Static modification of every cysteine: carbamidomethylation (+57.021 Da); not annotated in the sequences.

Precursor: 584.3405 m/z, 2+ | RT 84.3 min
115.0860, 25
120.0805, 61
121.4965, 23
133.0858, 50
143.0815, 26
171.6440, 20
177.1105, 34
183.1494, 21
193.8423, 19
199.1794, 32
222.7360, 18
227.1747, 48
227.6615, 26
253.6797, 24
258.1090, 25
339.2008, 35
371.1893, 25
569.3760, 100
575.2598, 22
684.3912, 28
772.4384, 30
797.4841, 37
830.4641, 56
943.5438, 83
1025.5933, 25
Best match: [Carbamyl]-VDILDPALLR
How sure: strong, 85%
Next best: none found
Modified residues: carbamylation on the N-terminus | Precursor mass error: +0.4 ppm | Bond coverage: 5 of 9 | Precursor neutral mass: 1166.666 Da
Interpreted peaks:
m/z 569.38: y5
m/z 797.48: y7
m/z 684.39: y6
m/z 143.08: b1
m/z 115.09: a1
m/z 258.11: b2
m/z 1025.59: y9
m/z 371.19: b3

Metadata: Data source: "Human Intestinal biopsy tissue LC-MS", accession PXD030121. The origin of the sample is Homo sapiens. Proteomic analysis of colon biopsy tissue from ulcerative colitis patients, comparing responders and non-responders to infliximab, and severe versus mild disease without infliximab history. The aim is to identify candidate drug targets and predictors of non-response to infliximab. Recorded for this sample: material: colon biopsy tissue; clinical group: severe ulcerative colitis; treatment: none (no infliximab history). The protein sample was treated with trypsin for digestion. The measurements used Orbitrap Exploris 480 as the mass spectrometer and HCD for fragmentation.